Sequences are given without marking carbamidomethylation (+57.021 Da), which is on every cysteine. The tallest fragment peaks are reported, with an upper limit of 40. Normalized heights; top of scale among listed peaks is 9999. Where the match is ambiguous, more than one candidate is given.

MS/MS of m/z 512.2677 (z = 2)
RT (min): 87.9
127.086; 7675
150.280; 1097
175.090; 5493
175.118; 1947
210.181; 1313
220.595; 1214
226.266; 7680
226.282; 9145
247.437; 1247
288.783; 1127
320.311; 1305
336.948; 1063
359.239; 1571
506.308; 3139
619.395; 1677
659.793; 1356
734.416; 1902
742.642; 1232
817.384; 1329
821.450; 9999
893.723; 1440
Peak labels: a2 175.090; y1 175.118; y3 359.239; y4 506.308; y5 619.395; y6 734.416; y7 821.450
Rank 1: AMSDLFALR - 99%
Chemical formula: C45H74N12O13S; Error: -1.0 ppm; Matched intensity: 40%; Bond coverage: 6 of 8; Taxon: Chlamydomonas reinhardtii; Precursor neutral mass: 1022.521 Da; Stretches of unproven order: A1-M2, A7-L8

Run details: Organisms in this study: Synechocystis sp. PCC 6803 and Chlamydomonas reinhardtii. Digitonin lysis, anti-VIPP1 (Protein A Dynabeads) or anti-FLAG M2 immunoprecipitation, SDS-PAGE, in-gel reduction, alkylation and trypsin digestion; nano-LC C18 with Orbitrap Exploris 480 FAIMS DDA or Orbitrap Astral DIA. Conditions of this sample: extract: co-immunoprecipitation eluate, in-gel trypsin digest. The peptides come from proteins digested with trypsin. Peptides were fragmented with HCD.